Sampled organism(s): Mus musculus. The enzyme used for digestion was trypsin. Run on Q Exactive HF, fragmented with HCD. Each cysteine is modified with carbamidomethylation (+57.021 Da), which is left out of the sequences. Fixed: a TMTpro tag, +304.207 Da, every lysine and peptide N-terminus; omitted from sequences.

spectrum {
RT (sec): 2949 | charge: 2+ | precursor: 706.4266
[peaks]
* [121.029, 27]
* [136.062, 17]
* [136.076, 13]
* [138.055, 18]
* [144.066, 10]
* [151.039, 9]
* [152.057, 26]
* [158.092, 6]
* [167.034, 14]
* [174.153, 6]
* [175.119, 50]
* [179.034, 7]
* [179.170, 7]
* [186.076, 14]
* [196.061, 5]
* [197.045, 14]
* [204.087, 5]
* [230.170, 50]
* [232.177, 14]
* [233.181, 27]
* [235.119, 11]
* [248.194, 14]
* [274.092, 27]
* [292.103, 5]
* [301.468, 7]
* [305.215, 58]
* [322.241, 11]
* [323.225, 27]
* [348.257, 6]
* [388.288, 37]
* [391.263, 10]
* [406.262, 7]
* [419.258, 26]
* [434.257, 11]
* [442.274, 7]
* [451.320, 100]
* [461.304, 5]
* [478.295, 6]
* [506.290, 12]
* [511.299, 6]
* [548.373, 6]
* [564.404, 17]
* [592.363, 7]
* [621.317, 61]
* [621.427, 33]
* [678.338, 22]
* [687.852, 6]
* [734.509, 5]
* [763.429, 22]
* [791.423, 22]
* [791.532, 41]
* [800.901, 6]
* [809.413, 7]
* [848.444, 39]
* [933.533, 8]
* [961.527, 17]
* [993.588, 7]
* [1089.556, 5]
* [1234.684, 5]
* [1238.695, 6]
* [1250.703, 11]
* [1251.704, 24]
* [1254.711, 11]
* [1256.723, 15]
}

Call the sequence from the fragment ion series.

Precursor (2+) at m/z 706.4266: neutral mass 1410.839 Da.

y-ion ladder, read starting at the C-terminus, from H2O plus a proton (19.018):
y1 451.320: +432.302 = K(+304.21)
y2 564.404: +113.084 = L/I
y3 621.427: +57.023 = G
y4 734.509: +113.082 = L/I
y5 791.532: +57.023 = G
y7 993.588: +202.056 = a gap, perhaps D + S
Taking the last y ion from MH+ leaves 418.26 = N with the terminal +304.21

b ions in order from the N-terminus, measured from a proton (1.007):
b1 419.258: +418.251 = N with the terminal +304.21
b2 506.290: +87.032 = S
b3 621.317: +115.027 = D
b4 678.338: +57.021 = G
b5 791.423: +113.085 = L/I
b6 848.444: +57.021 = G
b7 961.527: +113.083 = L/I
From the last b ion to the whole peptide (MH+ - H2O): 432.31 = K(+304.21)

We match the spectrum to NSDGLGIK, calculated mass 1410.833 Da. The masses do not tell L from I, so that choice is not read from the ladders.

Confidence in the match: 0.99
Peaks accounted for: [(305.215, "tag ion"), (391.263, "a_1"), (419.258, "b_1"), (451.320, "y_1"), (478.295, "a_2"), (506.290, "b_2"), (564.404, "y_2"), (621.317, "b_3"), (621.427, "y_3"), (678.338, "b_4"), (734.509, "y_4"), (763.429, "a_5"), (791.423, "b_5"), (791.532, "y_5"), (848.444, "b_6"), (933.533, "a_7"), (961.527, "b_7"), (993.588, "y_7")]